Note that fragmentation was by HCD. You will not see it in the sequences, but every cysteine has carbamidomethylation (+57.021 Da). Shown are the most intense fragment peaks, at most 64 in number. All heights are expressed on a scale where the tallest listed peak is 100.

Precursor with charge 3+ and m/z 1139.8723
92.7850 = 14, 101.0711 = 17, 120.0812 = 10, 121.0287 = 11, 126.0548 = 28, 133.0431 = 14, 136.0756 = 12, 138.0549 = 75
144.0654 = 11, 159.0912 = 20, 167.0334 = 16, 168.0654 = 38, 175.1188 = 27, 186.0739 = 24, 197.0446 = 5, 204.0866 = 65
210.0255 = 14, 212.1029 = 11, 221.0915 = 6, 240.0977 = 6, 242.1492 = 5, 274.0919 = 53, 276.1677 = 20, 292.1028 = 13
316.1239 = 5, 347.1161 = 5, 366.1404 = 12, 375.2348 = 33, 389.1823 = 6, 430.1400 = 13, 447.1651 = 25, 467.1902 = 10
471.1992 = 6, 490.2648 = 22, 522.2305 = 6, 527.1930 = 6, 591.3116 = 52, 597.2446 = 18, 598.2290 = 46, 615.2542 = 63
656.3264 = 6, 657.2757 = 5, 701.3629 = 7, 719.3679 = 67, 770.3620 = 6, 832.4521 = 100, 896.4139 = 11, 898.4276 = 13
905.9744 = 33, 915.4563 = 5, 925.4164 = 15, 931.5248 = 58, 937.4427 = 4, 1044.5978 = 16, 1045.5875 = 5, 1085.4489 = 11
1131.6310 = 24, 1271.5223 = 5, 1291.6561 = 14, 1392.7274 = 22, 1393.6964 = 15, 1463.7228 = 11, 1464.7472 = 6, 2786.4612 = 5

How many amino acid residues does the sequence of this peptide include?
32 amino acid residues.

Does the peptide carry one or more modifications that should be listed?
No modifications to list.

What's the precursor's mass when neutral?
Mass (neutral) 3416.595 Da, computed as (m/z − 1.00728) × 3.

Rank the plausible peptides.
#1 MGSGNPAPGGVCWLQQGQEATCSLVLQTDVTR - 0.99

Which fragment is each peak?
101.0711 Imm-Q; 133.0431 Imm-C(cam); 159.0912 Imm-W; 175.1188 y1; 212.1029 internal NP; 242.1492 internal LQ; 276.1677 y2; 316.1239 internal GSGN; 347.1161 internal CW; 375.2348 y3; 430.1400 b5-NH3; 447.1651 b5; 471.1992 internal PGGVC; 490.2648 y4; 527.1930 b6-NH3; 591.3116 y5; 597.2446 b7-H2O; 598.2290 b7-NH3; 615.2542 b7; 701.3629 y6-H2O; 719.3679 y6; 832.4521 y7; 925.4164 b11; 931.5248 y8; 1044.5978 y9; 1085.4489 b12; 1131.6310 y10; 1271.5223 b13; 1291.6561 y11; 1392.7274 y12

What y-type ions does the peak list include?
y1, y2, y3, y4, y5, y6, y7, y8, y9, y10, y11 and y12.

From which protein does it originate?
Follistatin-related protein 3 (FSTL3, O95633), residues 27 to 58.

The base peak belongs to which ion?
The ion y7 accounts for m/z 832.4521: the last 7 residues (LQTDVTR), charge 1+.

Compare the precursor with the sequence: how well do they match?
With a calculated m/z of 1139.8710, the error comes to +1.1 ppm.